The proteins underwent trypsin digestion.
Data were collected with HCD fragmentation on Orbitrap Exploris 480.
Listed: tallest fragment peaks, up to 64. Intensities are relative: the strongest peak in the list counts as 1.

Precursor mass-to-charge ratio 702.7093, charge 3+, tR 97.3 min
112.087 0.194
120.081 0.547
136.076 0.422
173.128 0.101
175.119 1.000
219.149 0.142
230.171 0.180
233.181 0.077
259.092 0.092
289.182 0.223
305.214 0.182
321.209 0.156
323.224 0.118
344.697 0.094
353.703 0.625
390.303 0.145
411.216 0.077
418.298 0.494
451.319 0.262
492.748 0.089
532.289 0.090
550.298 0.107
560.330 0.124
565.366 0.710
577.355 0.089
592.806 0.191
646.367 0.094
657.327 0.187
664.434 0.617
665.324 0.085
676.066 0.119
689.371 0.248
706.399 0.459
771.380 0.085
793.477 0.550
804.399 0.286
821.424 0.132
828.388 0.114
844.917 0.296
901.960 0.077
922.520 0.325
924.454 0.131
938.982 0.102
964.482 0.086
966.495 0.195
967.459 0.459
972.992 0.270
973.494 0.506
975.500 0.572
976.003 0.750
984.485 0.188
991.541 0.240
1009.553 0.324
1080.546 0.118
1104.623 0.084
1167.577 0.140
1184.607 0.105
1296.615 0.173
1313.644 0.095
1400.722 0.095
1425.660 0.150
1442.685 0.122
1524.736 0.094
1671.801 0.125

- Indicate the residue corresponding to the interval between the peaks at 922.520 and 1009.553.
  They sit 87.033 apart, and that matches serine (S) (residue mass 87.032).

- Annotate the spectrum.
  175.119	y1 +R
577.355	y4 +FVR
289.182	y4++
706.399	y5 +E
353.703	y5++
821.424	y6 +D
411.216	y6++
984.485	y7 +Y
492.748	y7++
1184.607	y9 +SI
592.806	y9++
1313.644	y10 +E
657.327	y10++
1442.685	y11 +E
771.380	y12++ +V
844.917	y13++ +F
418.298	b1 +(+304.21)-I
565.366	b2 +F
664.434	b3 +V
793.477	b4 +E
922.520	b5 +E
1009.553	b6 +S
1400.722	b9 +IYD
560.330	y4-NH3
689.371	y5-NH3
344.697	y5-H2O++
804.399	y6-NH3
967.459	y7-NH3
1080.546	y8-NH3
1167.577	y9-NH3
1296.615	y10-NH3
1425.660	y11-NH3
1524.736	y12-NH3
1671.801	y13-NH3
991.541	b6-H2O
1104.623	b7-H2O
390.303	a1
259.092	EE internal
532.289	EFVR internal
112.087	imm R-NH3
120.081	imm F
136.076	imm Y
305.214	whole tag

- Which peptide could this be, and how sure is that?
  {"(+304.21)-IFVEESIYDEFVRR": "99%"}